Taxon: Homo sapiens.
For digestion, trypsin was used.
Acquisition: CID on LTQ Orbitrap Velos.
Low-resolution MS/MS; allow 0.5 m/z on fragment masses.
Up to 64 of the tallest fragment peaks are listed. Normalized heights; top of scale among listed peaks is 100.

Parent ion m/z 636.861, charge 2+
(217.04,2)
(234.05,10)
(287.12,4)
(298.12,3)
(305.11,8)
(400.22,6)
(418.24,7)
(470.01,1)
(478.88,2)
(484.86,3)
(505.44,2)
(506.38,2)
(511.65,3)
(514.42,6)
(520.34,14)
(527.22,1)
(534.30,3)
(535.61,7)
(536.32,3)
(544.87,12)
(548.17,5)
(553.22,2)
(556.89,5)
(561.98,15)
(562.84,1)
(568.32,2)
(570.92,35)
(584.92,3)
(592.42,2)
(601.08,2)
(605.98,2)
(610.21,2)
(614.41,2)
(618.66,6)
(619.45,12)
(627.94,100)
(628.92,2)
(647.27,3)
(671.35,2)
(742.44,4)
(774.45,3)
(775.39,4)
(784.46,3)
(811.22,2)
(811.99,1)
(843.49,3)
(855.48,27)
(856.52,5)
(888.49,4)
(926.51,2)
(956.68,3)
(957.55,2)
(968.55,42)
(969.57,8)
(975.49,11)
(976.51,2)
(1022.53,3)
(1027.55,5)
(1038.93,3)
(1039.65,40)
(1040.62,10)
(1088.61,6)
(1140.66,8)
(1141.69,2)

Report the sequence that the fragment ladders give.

A precursor at m/z 636.861 with charge 2+ means a neutral mass of 1271.707 Da.

y series, C-terminal end first, starting from the mass of water plus a proton (19.018):
y2 234.05: +215.03 = a gap that could be K/Q + S, or N + T
y3 305.11: +71.06 = A
y4 418.24: +113.13 = L/I
y(n) 774.45: +356.21 = a gap, not read here
y(n) 888.49: +114.04 = N
y(n) 975.49: +87.00 = S
y(n) 1088.61: +113.12 = L/I
MH+ exceeds the last y ion by 184.10, corresponding to a gap that could be A + L/I, or P + S

b ladder (N-terminus first), start = proton (1.007):
b(n) 298.12: +297.11 = a gap, not read here
b(n) 742.44: +444.32 = a gap, not read here
b(n) 855.48: +113.04 = L/I
b(n) 968.55: +113.07 = L/I
b(n) 1039.65: +71.10 = A
b(n) 1140.66: +101.01 = T
Spacing between the final b ion and MH+ minus water: 114.04 = N

b 742.44 plus y 774.45 differs from the neutral mass plus two protons by 243.17 = a gap that could be D + K/Q, or E + N, or G + W, or R + S

From these steps alone: [184.10 Da]LSN[243.17 Da]LLATN. Read L as L or I.

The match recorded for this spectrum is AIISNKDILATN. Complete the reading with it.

AI accounts for the 184.10 gap (calc. 184.121).
KD accounts for the 243.17 gap (calc. 243.122).
Its calculated mass is 1271.709 Da, and the precursor gives 1271.707.

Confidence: 99%
Labelled peaks:
  627.94 precursor-H2O²⁺
  968.55 b9
  1039.65 b10
  570.92 b11²⁺
  855.48 b8
  561.98 b11-H2O²⁺
  520.34 b10²⁺
  544.87 y10²⁺
  975.49 y9
  234.05 y2
  1040.62 b10+i
  969.57 b9+i
  1140.66 b11
  305.11 y3
  418.24 y4
  400.22 y4-H2O
  1088.61 y10
  856.52 b8+i
  287.12 y3-H2O
  742.44 b7
  888.49 y8
  1022.53 b10-NH3
  298.12 b3
  774.45 y7
  976.51 y9+i
  1141.69 b11+i